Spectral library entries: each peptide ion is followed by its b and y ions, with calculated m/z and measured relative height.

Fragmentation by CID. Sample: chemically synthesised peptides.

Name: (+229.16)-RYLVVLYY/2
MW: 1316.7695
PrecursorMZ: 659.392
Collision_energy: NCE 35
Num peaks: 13
345.145 340 y2+
381.247 40 b4++
386.271 20 b1+
430.781 200 b5++
458.229 20 y3+
487.323 470 b6++
549.335 20 b2+
557.297 20 y4+
568.855 999 b7++
761.487 70 b4+
860.556 200 b5+
973.640 320 b6+
1136.703 40 b7+

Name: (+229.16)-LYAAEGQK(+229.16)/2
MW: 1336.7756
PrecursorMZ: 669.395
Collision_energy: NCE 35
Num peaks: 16
343.254 420 b1+
345.703 20 y4++
376.276 300 y1+
498.272 10 y7++
504.334 100 y2+
506.318 430 b2+
561.356 759 y3+
577.355 420 b3+
648.392 559 b4+
690.398 230 y4+
761.435 460 y5+
777.434 519 b5+
832.473 599 y6+
834.456 120 b6+
962.514 250 b7+
995.536 999 y7+

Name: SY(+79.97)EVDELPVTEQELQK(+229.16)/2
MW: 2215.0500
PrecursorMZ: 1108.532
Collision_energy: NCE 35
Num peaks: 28
331.069 10 b2+
376.276 60 y1+
460.112 50 b3+
504.334 40 y2+
559.180 50 b4+
617.418 50 y3+
650.869 20 y9++
674.207 50 b5+
746.461 40 y4+
803.250 50 b6+
829.446 10 y12++
874.520 70 y5+
916.334 150 b7+
943.501 40 y14++
1003.562 80 y6+
1013.386 20 b8+
1065.016 30 y15++
1203.678 20 y8+
1213.502 20 b10+
1300.731 999 y9+
1342.545 30 b11+
1413.815 140 y10+
1470.604 10 b12+
1542.858 40 y11+
1599.646 20 b13+
1657.885 50 y12+
1712.730 10 b14+
1840.789 40 b15+

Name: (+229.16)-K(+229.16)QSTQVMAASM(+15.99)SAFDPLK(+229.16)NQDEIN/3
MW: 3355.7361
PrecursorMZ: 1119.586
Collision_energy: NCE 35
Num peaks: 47
516.316 50 b5++
565.850 70 b6++
587.428 40 b1+
631.371 110 b7++
650.359 40 y9++
666.889 120 b8++
702.408 170 b9++
715.487 30 b2+
732.316 40 y6+
745.924 130 b10++
781.407 10 y11++
802.519 20 b3+
816.925 50 y12++
819.441 110 b11++
860.441 10 y13++
862.957 150 b12++
898.476 220 b13++
903.566 40 b4+
933.959 10 y14++
972.010 290 b14++
977.475 30 y15++
1012.993 20 y16++
1029.524 999 b15++
1031.625 120 b5+
1048.512 40 y17++
1078.050 80 b16++
1089.574 100 y7+
1130.693 40 b6+
1134.592 40 b17++
1202.658 10 y8+
1261.734 60 b7+
1299.711 360 y9+
1313.221 250 b18++
1321.636 10 y22++
1332.771 60 b8+
1370.242 40 b19++
1403.808 90 b9+
1414.738 100 y10+
1434.272 30 b20++
1490.840 30 b10+
1491.785 30 b21++
1556.307 20 b22++
1561.806 60 y11+
1632.843 20 y12+
1637.875 10 b11+
1719.875 30 y13+
1953.943 10 y15+

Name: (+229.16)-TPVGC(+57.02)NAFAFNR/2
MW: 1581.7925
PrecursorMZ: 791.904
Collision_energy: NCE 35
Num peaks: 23
289.162 10 y2+
331.218 230 b1+
436.230 30 y3+
500.227 10 y8++
507.267 50 y4+
527.339 70 b3+
528.738 20 y9++
584.361 20 b4+
626.798 110 y11++
654.336 70 y5+
725.373 40 y6+
744.391 40 b5+
839.416 60 y7+
858.434 50 b6+
929.471 90 b7+
999.447 40 y8+
1056.468 170 y9+
1076.540 110 b8+
1147.577 90 b9+
1155.536 50 y10+
1252.589 999 y11+
1294.645 50 b10+
1408.688 80 b11+

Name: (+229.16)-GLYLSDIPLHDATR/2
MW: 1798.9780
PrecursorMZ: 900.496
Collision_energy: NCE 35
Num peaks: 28
287.192 40 b1+
347.204 120 y3+
400.276 100 b2+
462.231 30 y4+
563.339 160 b3+
599.290 30 y5+
619.330 10 y11++
669.885 30 b10++
676.423 130 b4+
712.374 30 y6+
727.398 60 b11++
762.917 20 b12++
763.455 80 b5+
809.426 350 y7+
813.440 30 b13++
878.482 999 b6+
922.510 659 y8+
991.566 280 b7+
1037.537 70 y9+
1088.619 20 b8+
1124.569 150 y10+
1201.703 50 b9+
1237.654 100 y11+
1338.762 20 b10+
1400.717 80 y12+
1453.789 130 b11+
1513.801 10 y13+
1625.874 20 b13+

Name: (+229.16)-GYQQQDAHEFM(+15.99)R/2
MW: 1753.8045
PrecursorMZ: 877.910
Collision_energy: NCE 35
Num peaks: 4
806.361 555 y6+
834.431 111 b5+
949.458 999 b6+
1286.596 111 b9+

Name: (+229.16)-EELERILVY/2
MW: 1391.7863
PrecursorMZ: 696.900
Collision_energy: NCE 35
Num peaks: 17
281.150 30 y2+
359.213 100 b1+
443.745 350 b5++
488.255 210 b2+
500.287 150 b6++
556.829 829 b7++
601.339 150 b3+
606.363 999 b8++
663.419 240 y5+
730.382 240 b4+
792.461 50 y6+
886.483 40 b5+
905.545 240 y7+
999.567 20 b6+
1034.588 170 y8+
1112.651 100 b7+
1211.720 30 b8+

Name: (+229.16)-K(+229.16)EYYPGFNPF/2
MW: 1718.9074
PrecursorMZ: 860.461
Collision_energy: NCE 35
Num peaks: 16
263.139 40 y2+
377.182 20 y3+
570.329 10 b5++
587.428 30 b1+
598.839 70 b6++
672.374 210 b7++
678.325 290 y6+
716.471 50 b2+
729.395 999 b8++
777.922 140 b9++
841.388 40 y7+
879.534 80 b3+
1042.597 480 b4+
1196.672 20 b6+
1343.740 110 b7+
1457.783 160 b8+

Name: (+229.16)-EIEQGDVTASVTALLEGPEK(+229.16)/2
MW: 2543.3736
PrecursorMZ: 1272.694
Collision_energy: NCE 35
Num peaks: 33
359.213 10 b1+
376.276 110 y1+
472.297 60 b2+
505.318 20 y2+
601.339 130 b3+
602.371 230 y3+
659.393 609 y4+
729.398 130 b4+
786.419 50 b5+
788.435 230 y5+
901.446 999 b6+
972.528 30 y17++
1000.515 250 b7+
1014.603 240 y7+
1085.640 140 y8+
1101.562 140 b8+
1172.600 160 b9+
1186.688 330 y9+
1259.632 40 b10+
1285.756 50 y10+
1358.700 90 b11+
1372.788 230 y11+
1443.826 130 y12+
1459.748 100 b12+
1530.785 120 b13+
1544.873 220 y13+
1643.869 400 b14+
1756.953 140 b15+
1758.969 30 y15+
1815.990 80 y16+
1885.996 240 b16+
1943.017 50 b17+
1944.049 70 y17+

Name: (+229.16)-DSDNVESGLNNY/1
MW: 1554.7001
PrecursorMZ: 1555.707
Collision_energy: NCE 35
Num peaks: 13
547.256 599 b3+
661.299 380 b4+
667.305 20 y6+
760.367 519 b5+
796.347 10 y7+
889.410 999 b6+
976.442 400 b7+
1009.458 30 y9+
1033.464 460 b8+
1146.548 819 b9+
1211.517 40 y11+
1260.591 709 b10+
1374.633 819 b11+

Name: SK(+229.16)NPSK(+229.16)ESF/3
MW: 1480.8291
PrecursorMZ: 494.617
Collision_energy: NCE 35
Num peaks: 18
166.086 100 y1+
253.118 117 y2+
280.174 50 b3++
328.700 50 b4++
370.213 33 y4++
372.216 150 b5++
382.161 233 y3+
413.729 50 y5++
445.297 433 b2+
462.255 999 y6++
519.277 183 y7++
550.845 400 b6++
559.340 666 b3+
615.366 466 b7++
658.882 150 b8++
739.419 133 y4+
826.451 33 y5+
923.504 50 y6+

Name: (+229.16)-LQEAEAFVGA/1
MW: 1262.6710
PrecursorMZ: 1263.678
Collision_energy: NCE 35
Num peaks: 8
471.313 30 b2+
600.355 90 b3+
671.393 80 b4+
800.435 270 b5+
871.472 400 b6+
1018.541 759 b7+
1117.609 999 b8+
1174.631 210 b9+